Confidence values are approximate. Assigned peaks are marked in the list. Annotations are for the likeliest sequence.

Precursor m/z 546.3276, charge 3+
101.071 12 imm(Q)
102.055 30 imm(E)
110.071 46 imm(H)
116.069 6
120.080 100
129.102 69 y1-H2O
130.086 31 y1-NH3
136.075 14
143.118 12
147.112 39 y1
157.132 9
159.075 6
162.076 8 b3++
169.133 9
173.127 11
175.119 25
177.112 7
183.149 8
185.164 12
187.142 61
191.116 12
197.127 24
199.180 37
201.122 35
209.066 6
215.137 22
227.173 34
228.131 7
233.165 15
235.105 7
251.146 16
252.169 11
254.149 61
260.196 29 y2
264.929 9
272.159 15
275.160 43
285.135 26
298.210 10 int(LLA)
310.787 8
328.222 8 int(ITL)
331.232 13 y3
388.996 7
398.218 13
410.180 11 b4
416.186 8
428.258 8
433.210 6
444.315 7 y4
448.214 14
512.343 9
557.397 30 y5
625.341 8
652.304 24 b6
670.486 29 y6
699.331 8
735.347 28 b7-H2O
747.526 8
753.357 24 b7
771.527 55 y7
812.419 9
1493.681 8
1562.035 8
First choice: GQHSLETITLLLALK
How sure: very high, 99%
Other candidates: none
Elemental formula: C74H129N19O22; Calculated monoisotopic mass: 1635.9560 Da; Intensity explained: 39%; Cleavages seen: 11 of 14; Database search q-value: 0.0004; Neutral mass: 1635.961 Da; Order not shown by the fragments: G1-H3, L5-E6

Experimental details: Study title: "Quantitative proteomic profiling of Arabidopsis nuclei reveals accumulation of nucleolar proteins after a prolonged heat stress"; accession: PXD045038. Derived from Arabidopsis thaliana. The study asks how heat stress changes the nuclear proteome of Arabidopsis seedlings. Nuclei were isolated from 15-day-old Col-0 seedlings at 22 °C, after 37 °C for 4 h or 24 h, and after 24 h recovery at 22 °C, with three biological replicates each, and analysed by label-free quantification. Sample conditions: strain: Col-0; material: seedling nuclei; time: 15-day-old seedlings; medium: MS medium with 1% sucrose; extract: nuclear protein extract. The peptides result from digestion with trypsin. Recorded on Q Exactive Plus.